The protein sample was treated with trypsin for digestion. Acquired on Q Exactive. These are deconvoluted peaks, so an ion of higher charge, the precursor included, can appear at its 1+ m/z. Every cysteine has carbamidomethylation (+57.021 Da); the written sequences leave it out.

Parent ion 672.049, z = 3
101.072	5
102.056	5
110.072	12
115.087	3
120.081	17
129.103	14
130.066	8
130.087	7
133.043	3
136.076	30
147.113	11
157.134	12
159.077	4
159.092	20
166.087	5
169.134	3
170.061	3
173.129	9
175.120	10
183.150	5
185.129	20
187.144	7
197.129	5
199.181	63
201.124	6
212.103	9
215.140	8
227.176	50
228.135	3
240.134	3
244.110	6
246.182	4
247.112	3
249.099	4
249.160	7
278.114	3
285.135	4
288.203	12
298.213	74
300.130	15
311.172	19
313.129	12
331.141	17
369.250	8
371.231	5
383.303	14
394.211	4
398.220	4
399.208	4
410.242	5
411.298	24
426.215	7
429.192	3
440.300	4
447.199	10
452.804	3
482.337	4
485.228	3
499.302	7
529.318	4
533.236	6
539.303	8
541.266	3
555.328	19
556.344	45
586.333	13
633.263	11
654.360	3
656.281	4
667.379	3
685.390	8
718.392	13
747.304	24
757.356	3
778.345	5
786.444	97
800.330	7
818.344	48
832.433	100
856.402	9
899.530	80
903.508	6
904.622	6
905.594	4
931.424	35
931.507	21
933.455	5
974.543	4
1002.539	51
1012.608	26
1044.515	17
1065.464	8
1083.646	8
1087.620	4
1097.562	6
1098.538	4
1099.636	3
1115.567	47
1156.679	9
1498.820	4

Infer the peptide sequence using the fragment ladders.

With a charge of 3+, the precursor at m/z 672.049 amounts to 2013.125 Da as a neutral molecule.

y ladder as read from the C-terminus, with water plus a proton (19.018) as the base:
y1 147.113: +128.095 = K
y2 246.182: +99.069 = V
y? 556.344: +310.162 = unidentified residues
y? 685.390: +129.046 = E
y? 786.444: +101.054 = T
y? 899.530: +113.086 = L/I
y? 1012.608: +113.078 = L/I
y? 1083.646: +71.038 = A
MH+ minus the last y ion: 930.49 = unidentified residues

b fragments, read from the N-terminus, starting with one proton (1.007):
b? 440.300: +439.293 = unidentified residues
b? 555.328: +115.028 = D
b? 718.392: +163.064 = Y
b? 832.433: +114.041 = N
b? 931.507: +99.074 = V
b? 1002.539: +71.032 = A

That gives [439.293]DYNVALLTE[310.162]VK; these steps do not settle the rest. L = Leu or Ile.

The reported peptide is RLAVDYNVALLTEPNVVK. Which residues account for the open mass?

439.293: RLAV, 439.291 by calculation
310.162: PNV, 310.164 by calculation
Whole peptide: calculated 2013.126 Da, measured 2013.125.

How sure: 99%
Explained peaks: y1 147.113, y2 246.182, y3^2+ 173.129, y5 556.344, y6 685.390, y7 786.444, y8 899.530, y9 1012.608, y10 1083.646, b4 440.300, b5 555.328, b6 718.392, b7 832.433, b8 931.507, b9 1002.539, y1-H2O 129.103, y1-NH3 130.087, y6-H2O 667.379, a8 903.508, a9 974.543, ALL internal 298.213, PNV internal 311.172, PNVV internal 410.242, Imm-E 102.056, Imm-Y 136.076